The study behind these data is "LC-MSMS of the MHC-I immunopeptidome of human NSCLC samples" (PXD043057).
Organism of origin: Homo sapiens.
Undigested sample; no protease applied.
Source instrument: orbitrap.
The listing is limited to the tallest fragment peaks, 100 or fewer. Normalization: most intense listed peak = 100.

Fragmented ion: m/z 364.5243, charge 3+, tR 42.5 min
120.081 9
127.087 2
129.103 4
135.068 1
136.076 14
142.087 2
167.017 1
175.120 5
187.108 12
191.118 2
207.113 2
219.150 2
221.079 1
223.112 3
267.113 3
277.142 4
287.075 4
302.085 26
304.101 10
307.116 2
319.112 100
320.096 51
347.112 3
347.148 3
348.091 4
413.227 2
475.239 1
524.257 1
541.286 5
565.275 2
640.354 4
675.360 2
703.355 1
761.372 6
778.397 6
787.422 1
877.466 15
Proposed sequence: DVVGRFNER 0.99
Modifications: none
Formula: C46H74N16O15
Calculated mass: 1090.5520 Da
Cleavages seen: 4 of 8
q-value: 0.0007
Source protein: RNA cytidine acetyltransferase (NAT10, Q9H0A0)
Residues: 178-186
Residues whose order the peaks leave open: D1-V2, G4-R5, F6-E8
Ions assigned: 175.12 y1+, 565.28 y4+, 778.40 y6+, 877.47 y7+, 703.36 y5-H2O+, 761.37 y6-NH3+, 187.11 a2+, 120.08 Imm-F